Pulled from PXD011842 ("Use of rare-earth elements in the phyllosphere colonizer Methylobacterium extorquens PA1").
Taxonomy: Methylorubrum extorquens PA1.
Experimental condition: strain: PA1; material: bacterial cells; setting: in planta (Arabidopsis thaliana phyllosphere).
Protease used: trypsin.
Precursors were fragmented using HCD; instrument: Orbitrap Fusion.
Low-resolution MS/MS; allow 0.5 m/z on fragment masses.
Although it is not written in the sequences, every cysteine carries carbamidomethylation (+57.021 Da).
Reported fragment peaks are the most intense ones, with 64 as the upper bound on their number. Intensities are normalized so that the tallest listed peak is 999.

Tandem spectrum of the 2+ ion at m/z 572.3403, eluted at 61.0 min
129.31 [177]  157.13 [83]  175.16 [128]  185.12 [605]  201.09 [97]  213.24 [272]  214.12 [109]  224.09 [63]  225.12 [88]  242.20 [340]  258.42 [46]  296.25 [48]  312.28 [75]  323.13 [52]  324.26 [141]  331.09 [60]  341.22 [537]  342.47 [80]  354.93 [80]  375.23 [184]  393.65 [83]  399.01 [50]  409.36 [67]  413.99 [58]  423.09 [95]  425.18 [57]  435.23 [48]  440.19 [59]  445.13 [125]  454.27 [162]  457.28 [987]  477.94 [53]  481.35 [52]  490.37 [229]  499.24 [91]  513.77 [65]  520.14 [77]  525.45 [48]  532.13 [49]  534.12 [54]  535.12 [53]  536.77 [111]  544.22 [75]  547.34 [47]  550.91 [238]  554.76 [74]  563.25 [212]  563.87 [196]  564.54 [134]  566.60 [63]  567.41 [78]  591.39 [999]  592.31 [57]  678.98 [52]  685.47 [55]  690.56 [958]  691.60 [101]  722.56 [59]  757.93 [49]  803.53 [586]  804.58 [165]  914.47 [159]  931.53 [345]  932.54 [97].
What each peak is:
| m/z | ion |
|---|---|
| 175.16 | y1 |
| 375.23 | y3 |
| 490.37 | y4 |
| 591.39 | y5 |
| 296.25 | y5++ |
| 690.56 | y6 |
| 803.53 | y7 |
| 931.53 | y8 |
| 213.24 | b2 |
| 341.22 | b3 |
| 454.27 | b4 |
| 157.13 | y1-H2O |
| 914.47 | y8-NH3 |
| 457.28 | y8-H2O++ |
| 324.26 | b3-NH3 |
| 185.12 | a2 |
| 525.45 | a5 |
| 563.25 | parent-H2O++ |
| 592.31 | y5 iso1 |
| 691.60 | y6 iso1 |
| 804.58 | y7 iso1 |
| 932.54 | y8 iso1 |
ID: VLQLVTDSLR
Reliability: 0.99
Competing matches: none
PTMs: none; Formula: C50H90N14O16; Bond coverage: 7 of 9; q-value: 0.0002; Source protein: Glycogen debranching enzyme (glgX, A0A1S1P9I3); Position in protein: 338-347; Species: Methylorubrum extorquens; Neutral mass: 1142.666 Da